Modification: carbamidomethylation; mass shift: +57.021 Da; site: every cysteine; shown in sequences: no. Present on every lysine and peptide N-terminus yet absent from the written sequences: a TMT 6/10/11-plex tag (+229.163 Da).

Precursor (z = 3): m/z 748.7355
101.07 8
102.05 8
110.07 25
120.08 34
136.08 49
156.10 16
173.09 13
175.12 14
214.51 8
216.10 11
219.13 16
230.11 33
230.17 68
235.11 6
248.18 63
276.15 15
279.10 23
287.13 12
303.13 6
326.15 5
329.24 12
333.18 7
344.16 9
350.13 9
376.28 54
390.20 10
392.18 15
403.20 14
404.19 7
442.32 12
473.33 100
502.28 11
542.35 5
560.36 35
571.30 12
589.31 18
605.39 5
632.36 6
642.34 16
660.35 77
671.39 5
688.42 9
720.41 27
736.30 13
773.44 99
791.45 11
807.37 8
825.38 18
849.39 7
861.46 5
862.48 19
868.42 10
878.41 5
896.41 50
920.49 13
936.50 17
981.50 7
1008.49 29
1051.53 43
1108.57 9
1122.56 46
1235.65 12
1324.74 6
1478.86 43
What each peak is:
immonium Q 101.07
immonium F 120.08
immonium Y 136.08
int. QS 216.10
intact tag 230.17
int. FS 235.11
int. YD 279.10
int. QSA 287.13
int. SSQ 303.13
int. GQSA 344.16
int. YDA 350.13
y1 376.28
int. LYD 392.18
y2 473.33
b3 502.28
y3-H2O 542.35
y3 560.36
b4-H2O 571.30
b4 589.31
a5 632.36
b5-H2O 642.34
b5 660.35
y4-NH3 671.39
y4 688.42
b6 773.44
y6 862.48
b7 936.50
b8 1051.53
b9 1122.56
b10 1235.65
ID: SGQSALYDALFSSQSPK - 0.99
Mods: only the fixed ones
Molecular formula: C94[13C]8H160N22[15N]2O32
Calculated mass: 2243.1840 Da
Precursor mass error: +0.3 ppm
Intensity explained: 61%
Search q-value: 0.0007
Precursor neutral mass: 2243.185 Da
Residues whose order the peaks leave open: S1-Q3

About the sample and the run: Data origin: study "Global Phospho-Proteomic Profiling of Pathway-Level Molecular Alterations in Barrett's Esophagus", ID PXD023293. The sample comes from Homo sapiens. Experimental condition: material: esophageal biopsy; multiplexed: Barrett's esophagus, paired adjacent normal and non-Barrett's control biopsies. Proteins were digested with trypsin. Instrument for these spectra: Q Exactive HF-X. Fragment peaks have been charge-reduced to 1+ wherever their charge could be determined.